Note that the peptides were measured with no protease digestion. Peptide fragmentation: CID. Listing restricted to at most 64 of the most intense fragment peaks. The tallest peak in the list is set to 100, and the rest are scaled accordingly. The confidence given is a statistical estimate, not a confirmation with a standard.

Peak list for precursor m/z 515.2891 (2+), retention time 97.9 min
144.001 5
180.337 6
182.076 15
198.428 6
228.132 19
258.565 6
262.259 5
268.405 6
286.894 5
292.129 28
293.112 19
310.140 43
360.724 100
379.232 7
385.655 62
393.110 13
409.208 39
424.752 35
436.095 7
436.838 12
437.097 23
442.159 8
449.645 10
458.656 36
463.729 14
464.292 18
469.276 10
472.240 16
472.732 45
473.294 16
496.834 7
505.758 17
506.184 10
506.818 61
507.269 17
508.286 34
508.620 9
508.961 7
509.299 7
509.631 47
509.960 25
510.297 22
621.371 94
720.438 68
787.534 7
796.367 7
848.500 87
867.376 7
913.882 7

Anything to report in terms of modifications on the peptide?
No modifications to list.

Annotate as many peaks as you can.
310.140 y2 +QY | 409.208 y3 +V | 621.371 b6 | 720.438 b7 +V | 360.724 b7 2+ | 848.500 b8 +Q | 424.752 b8 2+ | 292.129 y2-H2O | 293.112 y2-NH3 | 228.132 int VQ

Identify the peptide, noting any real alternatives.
{"ALSHLVVQY": "85%", "HTVGLIVQY": "10%"}
The fragments do not clearly separate these candidates.

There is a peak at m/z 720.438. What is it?
m/z 720.438 corresponds to b7, i.e. the first 7 residues (ALSHLVV), charge 1+.

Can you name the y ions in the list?
y2 and y3.

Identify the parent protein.
Regulatory-associated protein of mTOR (RPTOR, Q8N122), residues 666 to 674.

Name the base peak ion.
m/z 360.724 corresponds to b7 2+, i.e. the first 7 residues (ALSHLVV), charge 2+.